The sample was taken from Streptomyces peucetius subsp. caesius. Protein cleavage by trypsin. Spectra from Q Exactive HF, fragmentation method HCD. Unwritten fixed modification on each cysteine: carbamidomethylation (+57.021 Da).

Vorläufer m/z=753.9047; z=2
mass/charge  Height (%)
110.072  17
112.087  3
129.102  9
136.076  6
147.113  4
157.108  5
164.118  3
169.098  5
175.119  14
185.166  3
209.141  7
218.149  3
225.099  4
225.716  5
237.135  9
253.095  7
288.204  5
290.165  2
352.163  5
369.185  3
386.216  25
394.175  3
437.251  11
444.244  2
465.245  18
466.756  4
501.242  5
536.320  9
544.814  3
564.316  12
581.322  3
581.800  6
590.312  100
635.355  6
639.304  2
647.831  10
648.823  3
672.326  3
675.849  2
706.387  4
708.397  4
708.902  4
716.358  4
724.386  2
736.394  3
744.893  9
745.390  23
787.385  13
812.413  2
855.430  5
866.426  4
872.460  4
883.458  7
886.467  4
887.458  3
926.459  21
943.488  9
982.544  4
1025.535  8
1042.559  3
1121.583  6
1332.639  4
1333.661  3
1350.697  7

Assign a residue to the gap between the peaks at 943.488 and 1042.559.
It works out to 99.071, which fits valine (V) (residue mass 99.068).

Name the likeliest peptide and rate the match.
VLDHVAACVRPGGR
Est. probability: 0.99

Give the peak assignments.
175.119 is y1, 386.216 is y4, 872.460 is y8, 943.488 is y9, 1042.559 is y10, 590.312 is y11^2+, 647.831 is y12^2+, 465.245 is b4, 564.316 is b5, 635.355 is b6, 706.387 is b7, 866.426 is b8, 1121.583 is b10, 157.108 is y1-H2O, 369.185 is y4-NH3, 855.430 is y8-NH3, 926.459 is y9-NH3, 1025.535 is y10-NH3, 581.800 is y11-NH3^2+, 639.304 is y12-NH3^2+, 185.166 is a2, 437.251 is a4, 536.320 is a5, 744.893 is p-H2O^2+, 745.390 is p-NH3^2+, 209.141 is int. HV-CO, 225.099 is int. DH-CO, 237.135 is int. HV, 253.095 is int. DH, 352.163 is int. DHV, 110.072 is imm. H, 112.087 is imm. R-NH3